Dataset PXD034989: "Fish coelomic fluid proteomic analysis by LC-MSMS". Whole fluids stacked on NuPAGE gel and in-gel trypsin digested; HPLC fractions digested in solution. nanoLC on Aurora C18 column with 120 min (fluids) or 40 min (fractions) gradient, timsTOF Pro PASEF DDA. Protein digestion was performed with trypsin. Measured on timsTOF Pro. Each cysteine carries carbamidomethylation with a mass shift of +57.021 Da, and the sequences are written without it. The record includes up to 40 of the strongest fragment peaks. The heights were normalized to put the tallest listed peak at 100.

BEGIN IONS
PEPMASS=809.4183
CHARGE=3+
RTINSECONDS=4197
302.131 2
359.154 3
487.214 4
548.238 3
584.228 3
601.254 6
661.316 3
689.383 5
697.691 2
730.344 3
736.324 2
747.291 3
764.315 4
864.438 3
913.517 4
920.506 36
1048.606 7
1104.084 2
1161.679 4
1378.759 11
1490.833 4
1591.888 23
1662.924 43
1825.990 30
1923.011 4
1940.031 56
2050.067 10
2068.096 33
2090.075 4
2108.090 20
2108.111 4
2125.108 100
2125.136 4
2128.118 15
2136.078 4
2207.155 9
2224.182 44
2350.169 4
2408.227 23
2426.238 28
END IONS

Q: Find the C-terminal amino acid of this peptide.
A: Residue: lysine (K).

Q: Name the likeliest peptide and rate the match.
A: SDVGQNYATITDLKPGTEYIIK
Confidence: 99%

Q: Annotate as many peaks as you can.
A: b3 = 302.131, b4 = 359.154, b5 = 487.214, b6-NH3 = 584.228, b6 = 601.254, internal PGTEYI = 661.316, y12^2 = 689.383, a7 = 736.324, b7-NH3 = 747.291, b7 = 764.315, y8 = 920.506, y9 = 1048.606, y20-NH3^2 = 1104.084, y10 = 1161.679, y13 = 1490.833, y14 = 1591.888, y15 = 1662.924, y16 = 1825.990, y17-NH3 = 1923.011, y17 = 1940.031, y18-H2O = 2050.067, y18 = 2068.096, y19-NH3 = 2108.090, y19 = 2125.108, y20-NH3 = 2207.155, y20 = 2224.182, parent = 2426.238

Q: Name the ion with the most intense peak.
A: m/z 2125.108 = y19; the last 19 residues (GQNYATITDLKPGTEYIIK), charge 1+.

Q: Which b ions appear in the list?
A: b3, b4, b5, b6 and b7.

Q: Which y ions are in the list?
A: y8, y9, y10, y12, y13, y14, y15, y16, y17, y18, y19 and y20.

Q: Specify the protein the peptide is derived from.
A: Fibronectin (LOC113044581, A0A6P6JME4, Carassius auratus), residues 2059 to 2080.